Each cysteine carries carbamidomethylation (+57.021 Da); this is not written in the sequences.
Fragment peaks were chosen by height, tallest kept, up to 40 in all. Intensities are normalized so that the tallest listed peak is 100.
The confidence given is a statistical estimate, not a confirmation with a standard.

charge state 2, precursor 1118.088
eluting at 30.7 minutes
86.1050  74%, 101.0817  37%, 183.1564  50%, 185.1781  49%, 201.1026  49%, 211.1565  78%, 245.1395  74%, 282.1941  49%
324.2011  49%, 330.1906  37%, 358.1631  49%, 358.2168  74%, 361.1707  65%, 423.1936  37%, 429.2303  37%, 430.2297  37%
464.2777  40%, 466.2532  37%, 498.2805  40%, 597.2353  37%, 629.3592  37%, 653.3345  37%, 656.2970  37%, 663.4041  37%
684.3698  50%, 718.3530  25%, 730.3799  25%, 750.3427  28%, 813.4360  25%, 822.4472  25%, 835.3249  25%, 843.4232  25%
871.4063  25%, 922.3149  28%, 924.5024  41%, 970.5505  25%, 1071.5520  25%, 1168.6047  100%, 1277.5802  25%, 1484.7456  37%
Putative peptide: DIKPLALNAMPFLGTLETYK
Confidence in the match: 0.90
Formula: C104H167N23O29S
Observed mass: 2234.161 Da
Residues whose order the peaks leave open: D1-L7, N8-M10, L13-T15, L16-K20
Fragment annotation: 653.3345 [y5] | 924.5024 [y8] | 1071.5520 [y9] | 1168.6047 [y10] | 1484.7456 [y13]

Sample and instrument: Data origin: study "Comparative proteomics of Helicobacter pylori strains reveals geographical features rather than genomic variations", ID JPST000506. Peptides were generated by digestion with trypsin.